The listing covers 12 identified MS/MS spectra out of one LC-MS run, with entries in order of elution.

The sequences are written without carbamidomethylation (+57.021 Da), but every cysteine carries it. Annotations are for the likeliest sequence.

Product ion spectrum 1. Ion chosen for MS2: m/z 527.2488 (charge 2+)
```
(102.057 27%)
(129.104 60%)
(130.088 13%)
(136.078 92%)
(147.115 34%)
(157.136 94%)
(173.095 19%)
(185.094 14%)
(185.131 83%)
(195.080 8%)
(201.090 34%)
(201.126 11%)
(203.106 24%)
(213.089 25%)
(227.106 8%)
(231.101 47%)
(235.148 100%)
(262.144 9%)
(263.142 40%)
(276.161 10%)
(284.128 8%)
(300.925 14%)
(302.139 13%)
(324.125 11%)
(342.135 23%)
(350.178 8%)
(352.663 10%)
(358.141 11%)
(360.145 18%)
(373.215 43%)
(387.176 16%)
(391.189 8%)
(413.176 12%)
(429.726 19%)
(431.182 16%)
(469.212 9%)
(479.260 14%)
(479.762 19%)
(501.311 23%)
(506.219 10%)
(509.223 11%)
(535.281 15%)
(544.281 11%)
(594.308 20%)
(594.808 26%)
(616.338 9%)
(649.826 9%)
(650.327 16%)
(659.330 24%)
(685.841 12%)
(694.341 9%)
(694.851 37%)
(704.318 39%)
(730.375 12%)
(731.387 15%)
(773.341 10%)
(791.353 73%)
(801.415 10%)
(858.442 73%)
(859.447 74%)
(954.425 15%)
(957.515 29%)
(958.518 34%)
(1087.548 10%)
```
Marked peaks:
102.057 → imm. E
129.104 → y1-H2O
130.088 → y1-NH3
136.078 → imm. Y
147.115 → y1
235.148 → a2
262.144 → y2
263.142 → b2
350.178 → b3
352.663 → y6^2
387.176 → y7-H2O^2
391.189 → y3
506.219 → y4
704.318 → y6
773.341 → y7-H2O
791.353 → y7
954.425 → y8
Sequence: VYSPTDEDK 99%
Chemical formula: C45H68N10O19
Bond coverage: 7 of 8

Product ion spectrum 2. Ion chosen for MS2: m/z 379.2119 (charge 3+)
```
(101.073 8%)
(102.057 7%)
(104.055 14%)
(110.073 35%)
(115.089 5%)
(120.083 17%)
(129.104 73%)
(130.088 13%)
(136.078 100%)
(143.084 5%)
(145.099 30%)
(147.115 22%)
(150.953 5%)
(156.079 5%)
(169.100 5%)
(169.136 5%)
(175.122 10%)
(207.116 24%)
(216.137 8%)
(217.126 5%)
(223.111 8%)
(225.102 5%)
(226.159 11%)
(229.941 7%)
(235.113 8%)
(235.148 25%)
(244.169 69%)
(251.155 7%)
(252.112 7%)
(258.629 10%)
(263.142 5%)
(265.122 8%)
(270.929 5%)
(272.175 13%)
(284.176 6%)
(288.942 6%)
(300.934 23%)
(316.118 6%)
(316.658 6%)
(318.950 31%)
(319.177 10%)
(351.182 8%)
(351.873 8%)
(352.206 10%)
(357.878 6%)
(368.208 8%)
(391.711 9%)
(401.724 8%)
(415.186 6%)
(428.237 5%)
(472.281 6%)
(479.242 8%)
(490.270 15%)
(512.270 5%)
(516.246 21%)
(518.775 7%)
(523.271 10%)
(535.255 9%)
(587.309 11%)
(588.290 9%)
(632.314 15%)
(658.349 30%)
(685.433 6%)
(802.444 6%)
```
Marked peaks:
101.073 → imm. Q
104.055 → imm. M
110.073 → imm. H
129.104 → y1-H2O
130.088 → y1-NH3
147.115 → y1
252.112 → b2
284.176 → y2
351.182 → b3
357.878 → precursor-CH4SO^3
479.242 → b4
Sequence: HNVQM[Oxidation]LIHK 90%
Chemical formula: C49H82N16O13S
Bond coverage: 5 of 8

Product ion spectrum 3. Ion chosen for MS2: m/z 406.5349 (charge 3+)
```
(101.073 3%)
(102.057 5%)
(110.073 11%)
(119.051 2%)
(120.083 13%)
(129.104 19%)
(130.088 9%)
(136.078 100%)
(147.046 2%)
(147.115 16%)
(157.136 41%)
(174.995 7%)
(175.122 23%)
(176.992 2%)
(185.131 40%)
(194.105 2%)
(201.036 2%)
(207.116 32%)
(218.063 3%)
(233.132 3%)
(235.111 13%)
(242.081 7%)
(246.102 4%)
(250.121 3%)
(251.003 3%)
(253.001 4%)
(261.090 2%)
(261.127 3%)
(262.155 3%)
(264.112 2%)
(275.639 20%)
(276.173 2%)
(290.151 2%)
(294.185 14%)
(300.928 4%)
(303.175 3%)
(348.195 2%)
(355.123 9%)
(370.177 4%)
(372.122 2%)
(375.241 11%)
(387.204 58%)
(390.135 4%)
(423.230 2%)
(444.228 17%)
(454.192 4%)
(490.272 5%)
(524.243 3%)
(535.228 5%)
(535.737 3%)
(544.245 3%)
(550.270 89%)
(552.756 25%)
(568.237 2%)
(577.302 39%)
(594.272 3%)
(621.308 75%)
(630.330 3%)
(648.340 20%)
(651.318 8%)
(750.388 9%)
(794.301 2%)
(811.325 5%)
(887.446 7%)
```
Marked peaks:
102.057 → imm. E
110.073 → imm. H
120.083 → imm. F
129.104 → y1-H2O
130.088 → y1-NH3
147.115 → y1
276.173 → y2-H2O
294.185 → y2
423.230 → y3
444.228 → y7^2
454.192 → b8-NH3^2
524.243 → y8^2
544.245 → y9-NH3^2
552.756 → y9^2
651.318 → y5
750.388 → y6
887.446 → y7
Sequence: IGCHVNNEFK 99%
Chemical formula: C52H80N16O16S
Bond coverage: 8 of 9

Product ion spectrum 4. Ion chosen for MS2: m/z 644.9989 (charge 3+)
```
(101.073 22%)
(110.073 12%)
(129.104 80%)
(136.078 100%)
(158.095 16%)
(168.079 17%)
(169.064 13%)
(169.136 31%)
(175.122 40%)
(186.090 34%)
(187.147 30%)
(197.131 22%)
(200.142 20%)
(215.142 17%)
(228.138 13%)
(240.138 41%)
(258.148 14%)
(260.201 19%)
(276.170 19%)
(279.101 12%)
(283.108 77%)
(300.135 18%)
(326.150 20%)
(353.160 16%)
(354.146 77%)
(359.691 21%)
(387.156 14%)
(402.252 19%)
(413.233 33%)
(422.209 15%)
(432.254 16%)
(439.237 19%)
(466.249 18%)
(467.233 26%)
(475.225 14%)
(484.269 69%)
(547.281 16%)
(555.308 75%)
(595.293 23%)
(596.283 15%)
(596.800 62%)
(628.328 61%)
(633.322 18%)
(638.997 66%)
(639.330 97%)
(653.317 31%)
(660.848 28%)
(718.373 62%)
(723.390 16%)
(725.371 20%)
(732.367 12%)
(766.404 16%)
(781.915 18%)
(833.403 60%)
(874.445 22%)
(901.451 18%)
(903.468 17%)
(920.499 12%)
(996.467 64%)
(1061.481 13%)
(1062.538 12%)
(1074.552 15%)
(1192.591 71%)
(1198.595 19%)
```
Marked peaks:
101.073 → a1
110.073 → imm. H
136.078 → imm. Y
158.095 → a2
168.079 → b2-H2O
169.064 → b2-NH3
169.136 → internal-PV-CO
175.122 → y1
186.090 → b2
197.131 → internal-PV
240.138 → internal-EK-H2O
258.148 → internal-EK
276.170 → y2
279.101 → internal-YD
283.108 → b3-NH3
300.135 → b3
353.160 → b4-H2O
354.146 → b4-NH3
359.691 → y6^2
413.233 → y3
466.249 → b5-H2O
467.233 → b5-NH3
475.225 → internal-PVYD
484.269 → y4
555.308 → y5
595.293 → b6-H2O
596.800 → y10^2
638.997 → precursor-H2O^3
639.330 → precursor-NH3^3
660.848 → y11^2
718.373 → y6
723.390 → b7-H2O
725.371 → y12^2
781.915 → y13^2
833.403 → y7
920.499 → b9-NH3
996.467 → y8
1192.591 → y10
1198.595 → b11-NH3
Sequence: QGNAIEKPVYDYAAHTR 99%
Chemical formula: C85H129N25O27
Bond coverage: 14 of 16

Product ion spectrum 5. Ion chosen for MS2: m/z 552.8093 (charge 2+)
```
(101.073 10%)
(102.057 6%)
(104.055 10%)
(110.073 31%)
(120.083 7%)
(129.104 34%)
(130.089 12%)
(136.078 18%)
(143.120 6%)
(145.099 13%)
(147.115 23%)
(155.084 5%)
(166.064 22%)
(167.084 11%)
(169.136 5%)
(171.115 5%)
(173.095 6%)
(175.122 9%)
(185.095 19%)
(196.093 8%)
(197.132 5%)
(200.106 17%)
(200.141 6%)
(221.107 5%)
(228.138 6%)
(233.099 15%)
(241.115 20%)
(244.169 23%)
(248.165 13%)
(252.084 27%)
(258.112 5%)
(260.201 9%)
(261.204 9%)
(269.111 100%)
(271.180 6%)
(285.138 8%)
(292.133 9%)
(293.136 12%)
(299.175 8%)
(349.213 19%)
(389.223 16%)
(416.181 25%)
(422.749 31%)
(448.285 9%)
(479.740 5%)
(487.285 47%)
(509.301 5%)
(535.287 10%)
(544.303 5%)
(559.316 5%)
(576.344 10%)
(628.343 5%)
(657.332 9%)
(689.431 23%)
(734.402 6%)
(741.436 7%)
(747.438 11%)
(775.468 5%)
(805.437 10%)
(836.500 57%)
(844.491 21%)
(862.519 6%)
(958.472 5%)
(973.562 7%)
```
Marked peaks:
101.073 → imm. Q
104.055 → imm. M
110.073 → imm. H
120.083 → imm. F
129.104 → y1-H2O
130.089 → y1-NH3
147.115 → y1
200.141 → internal-QV-CO
228.138 → internal-QV
241.115 → a2
248.165 → y2
269.111 → b2
285.138 → internal-HF
349.213 → y3
389.223 → internal-FIQ
416.181 → b3
448.285 → y4
487.285 → y8^2
559.316 → y5-NH3
576.344 → y5
657.332 → b5
689.431 → y6
836.500 → y7
973.562 → y8
Sequence: MHFIQVTTK 90%
Chemical formula: C50H81N13O13S
Bond coverage: 8 of 8
Probably co-isolated: AGAVAVM[Oxidation]ALER (2+, m/z 552.31): y1 175.122, b3 200.106, b4 299.175, y6 734.402, y7 805.437

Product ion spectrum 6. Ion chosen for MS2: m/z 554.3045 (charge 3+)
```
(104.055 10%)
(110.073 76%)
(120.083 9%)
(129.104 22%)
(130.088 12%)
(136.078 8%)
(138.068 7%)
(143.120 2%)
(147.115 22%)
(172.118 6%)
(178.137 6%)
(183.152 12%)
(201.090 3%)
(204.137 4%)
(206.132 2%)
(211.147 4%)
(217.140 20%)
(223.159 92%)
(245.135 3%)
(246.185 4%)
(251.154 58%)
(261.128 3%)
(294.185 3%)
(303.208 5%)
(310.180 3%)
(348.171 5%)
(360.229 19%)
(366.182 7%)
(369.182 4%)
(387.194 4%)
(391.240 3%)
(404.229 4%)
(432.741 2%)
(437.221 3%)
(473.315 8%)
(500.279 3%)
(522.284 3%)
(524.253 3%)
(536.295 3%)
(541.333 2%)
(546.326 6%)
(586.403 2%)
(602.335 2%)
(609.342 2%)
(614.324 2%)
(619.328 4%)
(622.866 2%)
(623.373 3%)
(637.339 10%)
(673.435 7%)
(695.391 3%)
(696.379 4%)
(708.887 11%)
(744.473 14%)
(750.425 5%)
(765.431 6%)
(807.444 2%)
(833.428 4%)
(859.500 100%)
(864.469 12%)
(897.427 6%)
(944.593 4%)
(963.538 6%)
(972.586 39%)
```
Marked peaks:
104.055 → imm. M
110.073 → imm. H
129.104 → y1-H2O
130.088 → y1-NH3
136.078 → imm. Y
147.115 → y1
217.140 → a2
245.135 → b2
541.333 → y10^2
622.866 → y11^2
623.373 → y11^2 iso1
708.887 → y13^2
765.431 → y14^2
944.593 → y9
Sequence: MLGDYHSVVIEAAKK 90%
Chemical formula: C74H121N19O22S
Bond coverage: 6 of 14

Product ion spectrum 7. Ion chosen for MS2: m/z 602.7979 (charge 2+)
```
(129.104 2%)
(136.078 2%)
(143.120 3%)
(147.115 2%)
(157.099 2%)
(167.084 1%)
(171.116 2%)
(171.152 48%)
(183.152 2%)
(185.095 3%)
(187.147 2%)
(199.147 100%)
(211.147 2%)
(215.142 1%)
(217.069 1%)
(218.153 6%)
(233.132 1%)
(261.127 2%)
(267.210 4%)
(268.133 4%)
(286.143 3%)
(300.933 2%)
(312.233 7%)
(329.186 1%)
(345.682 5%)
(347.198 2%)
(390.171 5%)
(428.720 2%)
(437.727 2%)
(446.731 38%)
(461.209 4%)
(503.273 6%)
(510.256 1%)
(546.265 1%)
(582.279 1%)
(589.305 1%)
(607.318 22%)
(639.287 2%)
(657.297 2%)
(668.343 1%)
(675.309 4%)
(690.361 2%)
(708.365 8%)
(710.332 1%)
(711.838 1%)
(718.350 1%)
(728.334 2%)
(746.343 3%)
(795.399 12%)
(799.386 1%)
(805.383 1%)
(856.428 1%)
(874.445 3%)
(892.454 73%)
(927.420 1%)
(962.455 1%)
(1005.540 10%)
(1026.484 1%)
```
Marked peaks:
136.078 → imm. Y
215.142 → a2
668.343 → y6
799.386 → y7
962.455 → y8
Sequence: ELYMTAAYSR 90%
Chemical formula: C53H81N13O17S
Bond coverage: 3 of 9

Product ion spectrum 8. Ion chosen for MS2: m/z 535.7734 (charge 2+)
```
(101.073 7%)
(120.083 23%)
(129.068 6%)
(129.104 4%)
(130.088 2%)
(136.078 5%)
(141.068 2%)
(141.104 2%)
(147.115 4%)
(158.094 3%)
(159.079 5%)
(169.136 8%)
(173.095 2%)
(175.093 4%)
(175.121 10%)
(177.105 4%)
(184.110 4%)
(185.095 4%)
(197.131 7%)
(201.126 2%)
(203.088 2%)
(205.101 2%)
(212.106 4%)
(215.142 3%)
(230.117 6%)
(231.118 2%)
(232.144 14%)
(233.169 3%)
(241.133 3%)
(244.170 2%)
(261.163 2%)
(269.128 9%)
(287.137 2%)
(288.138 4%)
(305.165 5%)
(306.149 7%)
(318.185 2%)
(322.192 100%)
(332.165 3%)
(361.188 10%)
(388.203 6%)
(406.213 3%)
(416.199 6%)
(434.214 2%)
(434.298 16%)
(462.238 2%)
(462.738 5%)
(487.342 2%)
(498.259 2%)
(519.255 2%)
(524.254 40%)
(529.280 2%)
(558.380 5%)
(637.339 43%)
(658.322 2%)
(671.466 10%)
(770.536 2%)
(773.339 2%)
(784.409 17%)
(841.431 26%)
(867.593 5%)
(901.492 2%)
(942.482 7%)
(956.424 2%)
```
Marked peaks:
101.073 → a2
120.083 → imm. F
129.068 → b2
136.078 → imm. Y
141.068 → internal-TG-H2O
158.094 → y1-NH3
159.079 → internal-TG
173.095 → internal-AT
175.121 → y1
177.105 → internal-GF-CO
205.101 → internal-GF
212.106 → b3-H2O
230.117 → b3
232.144 → y2
233.169 → internal-FL-CO
261.163 → internal-FL
269.128 → b4-H2O
287.137 → b4
288.138 → internal-TGF-H2O
306.149 → internal-TGF
318.185 → internal-GFL
361.188 → y3
406.213 → a5
416.199 → b5-H2O
434.214 → b5
462.738 → y8-H2O^2
498.259 → y9-H2O^2
524.254 → y4
529.280 → b6-H2O
637.339 → y5
784.409 → y6
841.431 → y7
942.482 → y8
Sequence: GATGFLYEGR 99%
Chemical formula: C48H71N13O15
Bond coverage: 8 of 9
Probably co-isolated: MAPVIAALKR (2+, m/z 535.34): b2 203.088, y4 487.342, y5 558.380, y6 671.466, y7 770.536, y8 867.593

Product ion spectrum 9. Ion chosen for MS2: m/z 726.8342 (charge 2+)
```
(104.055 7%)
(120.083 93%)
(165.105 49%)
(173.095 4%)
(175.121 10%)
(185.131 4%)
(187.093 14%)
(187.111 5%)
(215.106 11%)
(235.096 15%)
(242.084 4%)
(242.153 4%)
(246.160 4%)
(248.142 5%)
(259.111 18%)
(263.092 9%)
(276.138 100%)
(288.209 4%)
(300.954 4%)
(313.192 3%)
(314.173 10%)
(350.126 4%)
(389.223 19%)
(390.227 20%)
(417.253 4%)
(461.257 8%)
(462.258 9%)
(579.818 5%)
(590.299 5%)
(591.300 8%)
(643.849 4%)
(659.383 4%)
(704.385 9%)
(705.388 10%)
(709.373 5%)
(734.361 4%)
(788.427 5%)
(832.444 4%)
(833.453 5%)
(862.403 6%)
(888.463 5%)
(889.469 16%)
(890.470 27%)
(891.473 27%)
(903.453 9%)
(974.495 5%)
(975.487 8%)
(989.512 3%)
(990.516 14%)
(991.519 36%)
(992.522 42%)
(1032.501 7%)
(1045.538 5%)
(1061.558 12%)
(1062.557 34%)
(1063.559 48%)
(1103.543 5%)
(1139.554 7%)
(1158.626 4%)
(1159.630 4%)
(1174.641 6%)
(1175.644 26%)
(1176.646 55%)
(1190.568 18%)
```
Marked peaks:
104.055 → imm. M
175.121 → y1
235.096 → a2
263.092 → b2
288.209 → y2
350.126 → b3
417.253 → y3
659.383 → y5
788.427 → y6
903.453 → y7
1032.501 → y8
1103.543 → y9
1190.568 → y10
Sequence: MMSAEDEEIELR 90%
Chemical formula: C58H97N15O24S2
Bond coverage: 9 of 11

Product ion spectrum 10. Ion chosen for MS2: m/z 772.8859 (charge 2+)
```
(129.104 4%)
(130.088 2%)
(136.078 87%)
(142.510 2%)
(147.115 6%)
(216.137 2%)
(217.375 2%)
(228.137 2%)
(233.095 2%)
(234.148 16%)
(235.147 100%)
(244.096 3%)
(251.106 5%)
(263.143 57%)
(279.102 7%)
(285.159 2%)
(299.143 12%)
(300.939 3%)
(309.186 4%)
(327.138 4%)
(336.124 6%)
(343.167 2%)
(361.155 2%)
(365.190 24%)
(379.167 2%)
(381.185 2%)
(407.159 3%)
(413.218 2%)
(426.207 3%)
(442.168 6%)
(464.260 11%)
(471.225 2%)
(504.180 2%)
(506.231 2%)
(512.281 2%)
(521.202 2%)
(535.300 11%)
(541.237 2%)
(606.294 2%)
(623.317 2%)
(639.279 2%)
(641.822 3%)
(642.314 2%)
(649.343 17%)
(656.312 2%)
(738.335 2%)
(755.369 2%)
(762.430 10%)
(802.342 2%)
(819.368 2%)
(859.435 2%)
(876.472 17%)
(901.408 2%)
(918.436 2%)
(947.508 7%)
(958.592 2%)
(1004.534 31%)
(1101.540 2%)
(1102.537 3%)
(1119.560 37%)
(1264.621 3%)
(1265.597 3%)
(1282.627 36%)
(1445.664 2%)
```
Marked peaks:
129.104 → y1-H2O
130.088 → y1-NH3
136.078 → imm. Y
147.115 → y1
216.137 → y2-H2O
228.137 → internal-NL
234.148 → y2
235.147 → a2
244.096 → internal-DGA
251.106 → internal-YD-CO
263.143 → b2
279.102 → internal-YD
285.159 → internal-NAV
299.143 → internal-YY-CO
327.138 → internal-YY
336.124 → internal-YDG
365.190 → y3
407.159 → internal-YDGA
413.218 → internal-ANLN
426.207 → b3
442.168 → internal-YYD
464.260 → y4
535.300 → y5
541.237 → b4
641.822 → y12^2
649.343 → y6
762.430 → y7
876.472 → y8
947.508 → y9
1004.534 → y10
1101.540 → y11-H2O
1102.537 → y11-NH3
1119.560 → y11
1264.621 → y12-H2O
1265.597 → y12-NH3
1282.627 → y12
Sequence: VYYDGANLNAVMSK 99%
Chemical formula: C68H105N17O22S
Bond coverage: 12 of 13

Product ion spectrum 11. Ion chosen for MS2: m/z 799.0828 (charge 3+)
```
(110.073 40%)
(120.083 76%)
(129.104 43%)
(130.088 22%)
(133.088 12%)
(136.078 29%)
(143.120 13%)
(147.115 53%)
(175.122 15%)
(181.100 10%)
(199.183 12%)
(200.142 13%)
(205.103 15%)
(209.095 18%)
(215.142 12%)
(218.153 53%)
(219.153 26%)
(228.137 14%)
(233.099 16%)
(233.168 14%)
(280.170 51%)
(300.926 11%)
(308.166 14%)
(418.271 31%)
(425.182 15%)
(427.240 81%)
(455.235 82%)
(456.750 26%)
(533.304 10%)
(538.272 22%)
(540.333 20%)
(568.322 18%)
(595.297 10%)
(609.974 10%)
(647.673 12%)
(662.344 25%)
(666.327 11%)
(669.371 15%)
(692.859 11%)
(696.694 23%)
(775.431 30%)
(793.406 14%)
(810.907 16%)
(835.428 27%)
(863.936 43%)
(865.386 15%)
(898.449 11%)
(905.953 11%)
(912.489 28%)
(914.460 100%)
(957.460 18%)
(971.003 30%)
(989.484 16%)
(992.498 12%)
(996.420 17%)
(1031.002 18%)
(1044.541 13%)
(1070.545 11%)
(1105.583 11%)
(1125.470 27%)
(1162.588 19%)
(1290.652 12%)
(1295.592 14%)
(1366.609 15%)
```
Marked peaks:
110.073 → imm. H
120.083 → imm. F
129.104 → y1-H2O
130.088 → y1-NH3
136.078 → imm. Y
147.115 → y1
181.100 → a2
200.142 → y2-H2O
209.095 → b2
215.142 → internal-IT
218.153 → y2
280.170 → a3
308.166 → b3
418.271 → y4
425.182 → internal-TGHE
427.240 → a4
455.235 → b4
456.750 → y8^2
533.304 → y5
568.322 → b5
662.344 → y6
669.371 → b6
696.694 → y18^3
775.431 → y7
793.406 → precursor-NH3^3
810.907 → b14^2
835.428 → y14^2
863.936 → y15^2
905.953 → y16-NH3^2
912.489 → y8
914.460 → y16^2
971.003 → y17^2
989.484 → b17^2
992.498 → b9
1031.002 → b18-H2O^2
1044.541 → y18^2
1105.583 → b10
1162.588 → y10
1290.652 → y11
Sequence: [Gln->pyro-Glu]-QPVFITGHEIQSYHLEDTVAK 99%
Chemical formula: C109H163N27O34
Bond coverage: 16 of 20

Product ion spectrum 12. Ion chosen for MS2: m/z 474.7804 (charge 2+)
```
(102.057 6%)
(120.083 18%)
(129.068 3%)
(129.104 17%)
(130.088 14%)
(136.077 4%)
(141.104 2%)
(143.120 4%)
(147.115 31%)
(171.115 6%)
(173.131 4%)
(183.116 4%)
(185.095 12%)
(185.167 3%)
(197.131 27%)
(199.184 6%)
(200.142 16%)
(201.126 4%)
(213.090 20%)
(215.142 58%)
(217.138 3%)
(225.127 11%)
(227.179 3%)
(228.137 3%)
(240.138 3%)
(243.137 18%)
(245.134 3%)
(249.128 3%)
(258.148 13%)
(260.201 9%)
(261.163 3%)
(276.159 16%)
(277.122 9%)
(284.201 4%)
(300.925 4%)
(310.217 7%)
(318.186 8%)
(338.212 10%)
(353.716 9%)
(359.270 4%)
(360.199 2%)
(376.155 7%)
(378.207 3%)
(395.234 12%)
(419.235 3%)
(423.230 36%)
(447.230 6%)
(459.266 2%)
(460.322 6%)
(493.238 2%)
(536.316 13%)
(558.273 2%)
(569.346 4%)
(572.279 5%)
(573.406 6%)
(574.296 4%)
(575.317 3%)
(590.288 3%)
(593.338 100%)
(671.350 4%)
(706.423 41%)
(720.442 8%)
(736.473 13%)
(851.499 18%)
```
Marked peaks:
102.057 → a1
120.083 → imm. F
129.104 → y1-H2O
130.088 → y1-NH3
143.120 → internal-IG-CO
147.115 → y1
171.115 → internal-IG
199.184 → internal-LI-CO
215.142 → a2
225.127 → b2-H2O
227.179 → internal-LI
243.137 → b2
249.128 → internal-FE-CO
258.148 → y2-H2O
261.163 → internal-LF
276.159 → y2
277.122 → internal-FE
284.201 → internal-LIG
318.186 → internal-GLF
338.212 → b3-H2O
353.716 → y6^2
395.234 → b4-H2O
423.230 → y3
447.230 → internal-GLFE
536.316 → y4
593.338 → y5
706.423 → y6
Sequence: ELIGLFEK 99%
Chemical formula: C45H73N9O13
Bond coverage: 6 of 7

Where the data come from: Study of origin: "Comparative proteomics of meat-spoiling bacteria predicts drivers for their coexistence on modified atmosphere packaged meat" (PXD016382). Conditions of this sample: material: bacterial cells; medium: meat simulation medium; time: exponential growth phase. The peptides come from proteins digested with trypsin. Mass spectrometer Q Exactive HF-X, fragmentation HCD.